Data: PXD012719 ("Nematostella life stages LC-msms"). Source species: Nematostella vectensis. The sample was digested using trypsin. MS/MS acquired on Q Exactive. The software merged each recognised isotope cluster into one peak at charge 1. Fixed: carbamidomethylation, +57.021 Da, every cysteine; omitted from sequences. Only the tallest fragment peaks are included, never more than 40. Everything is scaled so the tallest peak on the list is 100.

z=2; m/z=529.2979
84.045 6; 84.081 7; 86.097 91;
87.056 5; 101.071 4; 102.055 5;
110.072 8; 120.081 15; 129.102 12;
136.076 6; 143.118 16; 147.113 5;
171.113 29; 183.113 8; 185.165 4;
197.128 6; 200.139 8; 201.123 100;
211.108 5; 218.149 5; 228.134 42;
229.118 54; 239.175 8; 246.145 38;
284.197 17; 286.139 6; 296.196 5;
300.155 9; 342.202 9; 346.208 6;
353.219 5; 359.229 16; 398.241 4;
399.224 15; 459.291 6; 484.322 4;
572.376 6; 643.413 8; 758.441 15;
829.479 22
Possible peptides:
1) DLADALLQAK [confident]
PTMs: none | Theoretical neutral mass: 1056.5815 Da | Share of listed intensity explained: 58% | Bond coverage: 8 of 9 | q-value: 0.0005 | Source protein: Steroid 21-hydroxylase (NEMVEDRAFT_v1g164939, A7S0I4) | Protein positions: 238-247 | Species: Nematostella vectensis | Neutral mass: 1056.581 Da | Residues whose order the peaks leave open: D1-L2
Peak identities:
84.045 → immonium Q-NH3
84.081 → immonium K-NH3
86.097 → immonium L/I
101.071 → immonium Q
129.102 → y1-H2O
147.113 → y1
200.139 → y2-H2O
201.123 → a2
211.108 → b2-H2O
218.149 → y2
229.118 → b2
300.155 → b3
346.208 → y3
459.291 → y4
572.376 → y5
643.413 → y6
758.441 → y7
829.479 → y8